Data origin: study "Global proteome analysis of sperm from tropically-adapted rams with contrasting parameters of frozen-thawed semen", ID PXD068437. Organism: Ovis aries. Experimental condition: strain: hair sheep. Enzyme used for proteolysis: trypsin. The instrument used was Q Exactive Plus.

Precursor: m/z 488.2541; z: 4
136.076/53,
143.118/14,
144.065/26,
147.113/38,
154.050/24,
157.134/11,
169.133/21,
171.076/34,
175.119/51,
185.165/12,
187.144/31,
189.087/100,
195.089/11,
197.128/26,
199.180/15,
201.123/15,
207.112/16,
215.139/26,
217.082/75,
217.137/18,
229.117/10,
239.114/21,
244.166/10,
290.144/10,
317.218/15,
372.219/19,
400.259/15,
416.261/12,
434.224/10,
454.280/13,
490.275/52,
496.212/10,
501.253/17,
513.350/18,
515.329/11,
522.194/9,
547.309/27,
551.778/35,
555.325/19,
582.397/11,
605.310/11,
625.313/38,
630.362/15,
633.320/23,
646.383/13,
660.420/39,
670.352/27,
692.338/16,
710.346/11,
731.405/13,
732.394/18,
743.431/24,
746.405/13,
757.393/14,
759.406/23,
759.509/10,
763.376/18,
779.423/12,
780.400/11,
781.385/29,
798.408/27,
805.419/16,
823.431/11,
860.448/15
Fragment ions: 147.113 -> y1 | 189.087 -> a2 | 217.082 -> b2 | 317.218 -> y3 | 454.280 -> y4 | 496.212 -> internal THQE | 555.325 -> y5 | 670.352 -> y6 | 780.400 -> y7-H2O | 781.385 -> y7-NH3 | 798.408 -> y7
Putative peptide: SEILTHQETIQDTHGIK - very likely
Modifications: none
Calculated mass: 1948.9854 Da
Backbone bonds with an ion: 7 of 16
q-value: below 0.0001